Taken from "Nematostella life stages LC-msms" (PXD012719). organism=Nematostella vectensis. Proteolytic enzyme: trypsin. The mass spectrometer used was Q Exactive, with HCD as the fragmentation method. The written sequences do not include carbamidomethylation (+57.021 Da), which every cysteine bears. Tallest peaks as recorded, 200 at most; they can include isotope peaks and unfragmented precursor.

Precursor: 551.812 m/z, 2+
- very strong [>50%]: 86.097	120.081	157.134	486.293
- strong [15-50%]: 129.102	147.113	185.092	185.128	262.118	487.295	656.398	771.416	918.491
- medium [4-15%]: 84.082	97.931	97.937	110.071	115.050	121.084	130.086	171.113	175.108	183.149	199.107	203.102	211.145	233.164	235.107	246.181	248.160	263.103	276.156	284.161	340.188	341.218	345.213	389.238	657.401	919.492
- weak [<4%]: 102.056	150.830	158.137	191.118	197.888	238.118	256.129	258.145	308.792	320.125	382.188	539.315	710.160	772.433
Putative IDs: {"ALFDGIPLEK": "99%"}
Modifications: none
Molecular formula: C52H83N11O15
Bonds covered: 7 of 9
From protein: methylmalonyl-CoA mutase (NEMVEDRAFT_v1g238314, A7RHJ6)
Organism: Nematostella vectensis
Neutral mass: 1101.609 Da
Order taken from the database: A1-L2, G5-I6
Ions assigned:
imm K-NH3: 84.082
imm L/I: 86.097
imm E: 102.056
imm F: 120.081
imm F 13C: 121.084
y1-H2O: 129.102
y1-NH3: 130.086
y1: 147.113
a2: 157.134
a2 13C: 158.137
int(GI): 171.113
int(IP-CO): 183.149
b2: 185.128
int(IP): 211.145
int(FD-CO): 235.107
y2-H2O: 258.145
int(FD): 263.103
y2: 276.156
int(FDG): 320.125
int(PLE): 340.188
y3: 389.238
y4: 486.293
y4 13C: 487.295
y6: 656.398
y6 13C: 657.401
y7: 771.416
y8: 918.491
y8 13C: 919.492